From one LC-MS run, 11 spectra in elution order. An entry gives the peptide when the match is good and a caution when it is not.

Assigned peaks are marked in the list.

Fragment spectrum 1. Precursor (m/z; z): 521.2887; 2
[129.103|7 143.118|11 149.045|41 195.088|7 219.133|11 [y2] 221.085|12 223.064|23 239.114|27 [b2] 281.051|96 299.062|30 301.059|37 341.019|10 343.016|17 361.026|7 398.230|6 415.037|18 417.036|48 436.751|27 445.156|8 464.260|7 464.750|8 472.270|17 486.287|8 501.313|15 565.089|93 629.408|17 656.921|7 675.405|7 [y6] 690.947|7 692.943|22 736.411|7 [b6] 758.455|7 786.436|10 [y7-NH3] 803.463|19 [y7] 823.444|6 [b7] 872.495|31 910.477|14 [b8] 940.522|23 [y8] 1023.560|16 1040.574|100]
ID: THQKQISSL
Estimated probability: 90%
Modifications: none | Bonds covered: 6 of 8 | Source protein: Kinesin-1 heavy chain (KIF5B, P33176) | Residues: 711-719

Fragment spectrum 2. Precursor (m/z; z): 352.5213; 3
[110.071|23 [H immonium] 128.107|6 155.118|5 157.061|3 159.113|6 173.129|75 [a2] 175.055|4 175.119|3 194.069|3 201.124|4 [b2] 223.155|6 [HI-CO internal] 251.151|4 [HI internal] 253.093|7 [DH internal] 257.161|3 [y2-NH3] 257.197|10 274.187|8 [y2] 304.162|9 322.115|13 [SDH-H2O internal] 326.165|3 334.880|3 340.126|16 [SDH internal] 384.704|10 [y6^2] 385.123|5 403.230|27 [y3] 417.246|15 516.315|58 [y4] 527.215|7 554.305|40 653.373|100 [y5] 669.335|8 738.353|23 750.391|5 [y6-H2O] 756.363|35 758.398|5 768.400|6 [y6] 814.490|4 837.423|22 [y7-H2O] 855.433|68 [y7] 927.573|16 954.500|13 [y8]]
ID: TVSDHIERV
Estimated probability: 99%
Modifications: none | Bonds covered: 7 of 8 | Source protein: Phosphorylase b kinase regulatory subunit beta (PHKB, Q93100) | Residues: 761-769

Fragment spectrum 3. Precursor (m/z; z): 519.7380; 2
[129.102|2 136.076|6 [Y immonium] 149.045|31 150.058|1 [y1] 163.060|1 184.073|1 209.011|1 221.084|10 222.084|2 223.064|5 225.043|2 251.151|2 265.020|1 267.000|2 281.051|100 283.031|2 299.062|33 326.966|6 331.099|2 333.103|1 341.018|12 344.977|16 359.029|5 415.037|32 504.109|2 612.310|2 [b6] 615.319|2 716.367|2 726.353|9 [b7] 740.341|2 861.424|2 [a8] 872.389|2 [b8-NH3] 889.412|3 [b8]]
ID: RPAASENYM
Estimated probability: 90%
Modifications: none | Bonds covered: 3 of 8 | Source protein: General transcription factor IIF subunit 2 (GTF2F2, P13984) | Residues: 117-125

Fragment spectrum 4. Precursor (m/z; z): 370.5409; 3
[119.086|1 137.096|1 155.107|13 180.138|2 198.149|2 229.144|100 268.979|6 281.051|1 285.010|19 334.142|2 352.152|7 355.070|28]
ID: EHSRVLQQL
Estimated probability: 60%

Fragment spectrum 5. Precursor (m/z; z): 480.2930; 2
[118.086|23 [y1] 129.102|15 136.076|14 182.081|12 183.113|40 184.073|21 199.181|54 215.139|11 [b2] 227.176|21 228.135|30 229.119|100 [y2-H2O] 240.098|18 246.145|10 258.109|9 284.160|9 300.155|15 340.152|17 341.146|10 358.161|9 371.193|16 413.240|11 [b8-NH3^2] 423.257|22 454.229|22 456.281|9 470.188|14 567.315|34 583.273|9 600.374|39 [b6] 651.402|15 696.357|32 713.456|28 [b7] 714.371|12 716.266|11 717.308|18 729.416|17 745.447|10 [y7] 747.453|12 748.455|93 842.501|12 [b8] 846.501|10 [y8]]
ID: ITKGTVIEV
Estimated probability: 99%
Modifications: none | Bonds covered: 5 of 8 | Source protein: Ribosome biogenesis protein NSA2 homolog (NSA2, O95478) | Residues: 214-222

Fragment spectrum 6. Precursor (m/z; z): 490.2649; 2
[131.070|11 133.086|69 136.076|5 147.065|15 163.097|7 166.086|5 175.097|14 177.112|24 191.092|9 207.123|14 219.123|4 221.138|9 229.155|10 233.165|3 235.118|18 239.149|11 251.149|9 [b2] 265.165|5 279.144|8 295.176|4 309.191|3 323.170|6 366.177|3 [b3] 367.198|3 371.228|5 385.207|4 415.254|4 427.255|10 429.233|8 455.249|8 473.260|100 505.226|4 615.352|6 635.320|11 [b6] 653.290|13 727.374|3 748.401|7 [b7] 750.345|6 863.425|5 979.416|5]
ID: LHDPTALNV
Estimated probability: 90%
Modifications: none | Bonds covered: 4 of 8 | Source protein: Caskin-2 (CASKIN2, Q8WXE0) | Residues: 295-303

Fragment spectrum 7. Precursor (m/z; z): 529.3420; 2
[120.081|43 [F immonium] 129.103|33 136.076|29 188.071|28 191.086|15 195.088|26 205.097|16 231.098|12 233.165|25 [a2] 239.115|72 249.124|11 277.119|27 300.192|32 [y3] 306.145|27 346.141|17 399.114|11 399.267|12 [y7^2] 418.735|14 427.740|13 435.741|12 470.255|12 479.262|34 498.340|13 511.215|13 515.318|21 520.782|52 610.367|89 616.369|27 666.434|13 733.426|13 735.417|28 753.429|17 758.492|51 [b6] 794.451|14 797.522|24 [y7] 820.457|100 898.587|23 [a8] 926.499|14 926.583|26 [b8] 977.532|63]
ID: FLKKQIPAI
Estimated probability: 90%
Modifications: none | Bonds covered: 3 of 8 | Source protein: Ras GTPase-activating-like protein IQGAP1 (IQGAP1, P46940) | Residues: 771-779

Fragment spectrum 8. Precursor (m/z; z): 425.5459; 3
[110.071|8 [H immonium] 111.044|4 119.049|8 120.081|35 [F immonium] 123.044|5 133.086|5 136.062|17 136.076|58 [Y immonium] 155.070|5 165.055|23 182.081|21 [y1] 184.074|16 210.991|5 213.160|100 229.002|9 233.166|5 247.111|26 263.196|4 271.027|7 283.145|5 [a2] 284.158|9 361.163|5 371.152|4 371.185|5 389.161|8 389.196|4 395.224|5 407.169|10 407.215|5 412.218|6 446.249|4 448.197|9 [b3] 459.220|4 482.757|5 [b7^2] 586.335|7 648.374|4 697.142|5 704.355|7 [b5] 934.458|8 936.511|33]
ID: FYHKQFLEY
Estimated probability: 98%
Modifications: none | Bonds covered: 4 of 8 | Source protein: Ubiquitin carboxyl-terminal hydrolase 22 (USP22, Q9UPT9) | Residues: 516-524

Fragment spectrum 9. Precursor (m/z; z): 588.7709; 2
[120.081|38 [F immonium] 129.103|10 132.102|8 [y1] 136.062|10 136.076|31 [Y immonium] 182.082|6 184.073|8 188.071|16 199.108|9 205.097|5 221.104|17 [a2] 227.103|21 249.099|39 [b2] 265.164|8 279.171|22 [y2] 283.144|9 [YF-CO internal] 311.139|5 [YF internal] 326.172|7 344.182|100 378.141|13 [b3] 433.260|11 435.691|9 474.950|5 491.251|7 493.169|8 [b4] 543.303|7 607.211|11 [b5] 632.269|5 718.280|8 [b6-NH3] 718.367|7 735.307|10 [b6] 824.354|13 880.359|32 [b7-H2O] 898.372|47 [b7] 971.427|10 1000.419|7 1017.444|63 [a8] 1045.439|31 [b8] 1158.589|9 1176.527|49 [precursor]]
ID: [Gln->pyro-Glu]-QHEDNKYFL
Estimated probability: 99%
Modifications: cyclisation to pyroglutamate on the N-terminus | Bonds covered: 7 of 8 | Source protein: Unconventional myosin-IXb (MYO9B, Q13459) | Residues: 614-622

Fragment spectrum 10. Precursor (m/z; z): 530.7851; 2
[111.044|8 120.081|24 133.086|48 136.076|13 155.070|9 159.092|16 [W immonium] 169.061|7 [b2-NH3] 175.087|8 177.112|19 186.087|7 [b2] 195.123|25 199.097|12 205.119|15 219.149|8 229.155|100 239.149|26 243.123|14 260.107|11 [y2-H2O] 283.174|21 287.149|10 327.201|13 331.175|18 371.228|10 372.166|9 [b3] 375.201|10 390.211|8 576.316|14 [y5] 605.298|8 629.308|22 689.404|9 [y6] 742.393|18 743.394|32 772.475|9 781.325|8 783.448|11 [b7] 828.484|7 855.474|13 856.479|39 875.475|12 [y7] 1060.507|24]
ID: ANWIKAVQM
Estimated probability: 90%
Modifications: none | Bonds covered: 4 of 8 | Source protein: Nucleosome-remodeling factor subunit BPTF (BPTF, Q12830) | Residues: 931-939

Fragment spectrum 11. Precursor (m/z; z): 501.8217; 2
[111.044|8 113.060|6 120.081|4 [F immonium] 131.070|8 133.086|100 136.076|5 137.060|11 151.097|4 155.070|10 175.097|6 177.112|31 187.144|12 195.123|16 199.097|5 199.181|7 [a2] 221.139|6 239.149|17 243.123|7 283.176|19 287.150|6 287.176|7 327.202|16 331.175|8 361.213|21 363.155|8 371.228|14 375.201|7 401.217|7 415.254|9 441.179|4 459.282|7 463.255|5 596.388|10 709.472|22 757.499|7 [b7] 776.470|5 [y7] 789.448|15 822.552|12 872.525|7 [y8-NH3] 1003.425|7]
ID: LLKAFIANL
Estimated probability: 90%
Modifications: none | Bonds covered: 2 of 8 | Source protein: Huntingtin (HTT, P42858) | Residues: 251-259

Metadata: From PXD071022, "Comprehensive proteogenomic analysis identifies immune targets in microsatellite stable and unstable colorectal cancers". Sample organism: Homo sapiens. Conditions of this sample: material: primary tumor tissue (colon); clinical group: colorectal adenocarcinoma; extract: HLA class I peptides (W6/32 immunoprecipitation). Keep in mind that nobody digested this sample with a protease before measuring it. The data come from Orbitrap Ascend.